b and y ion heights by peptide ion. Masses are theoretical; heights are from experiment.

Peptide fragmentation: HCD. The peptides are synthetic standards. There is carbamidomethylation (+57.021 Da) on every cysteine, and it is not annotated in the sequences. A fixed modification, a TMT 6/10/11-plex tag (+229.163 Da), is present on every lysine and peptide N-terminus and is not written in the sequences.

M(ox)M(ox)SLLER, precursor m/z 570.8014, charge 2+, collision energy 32
175.119 100 y1
304.162 5 y2
377.206 8 b1
417.246 2 y3
524.241 2 b2
611.273 4 b3
617.362 8 y5
724.357 9 b4
764.397 4 y6
837.441 4 b5
966.484 7 b6

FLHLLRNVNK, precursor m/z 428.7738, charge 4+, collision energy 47
314.194 14 b3(2+)
370.736 4 b4(2+)
376.276 13 y1
377.239 100 b1
430.269 2 y5(2+)
486.811 8 y6(2+)
490.319 60 y2
505.329 1 b6(2+)
543.353 7 y7(2+)
562.351 1 b7(2+)
589.387 4 y3
627.382 9 b3
703.430 4 y4
740.466 1 b4

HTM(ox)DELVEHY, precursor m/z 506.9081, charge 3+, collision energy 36
182.081 12 y1
184.118 14 b1(2+)
234.642 25 b2(2+)
274.129 3 y4(2+)
308.160 10 b3(2+)
319.140 77 y2
365.673 58 b4(2+)
367.229 81 b1
430.195 100 b5(2+)
448.183 28 y3
468.277 38 b2
486.737 37 b6(2+)
547.251 22 y4
615.312 9 b3
660.335 22 y5
730.339 14 b4
789.378 9 y6
859.382 42 b5
904.405 16 y7
972.466 32 b6
1071.534 4 b7

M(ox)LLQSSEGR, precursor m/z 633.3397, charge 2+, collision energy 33
175.119 26 y1
232.140 100 y2
361.183 4 y3
377.206 17 b1
448.215 8 y4
490.290 9 b2
535.247 11 y5
603.374 13 b3
663.306 14 y6
731.432 6 b4
776.390 14 y7
818.464 3 b5
889.474 19 y8
905.496 2 b6
1034.539 6 b7
1091.560 2 b8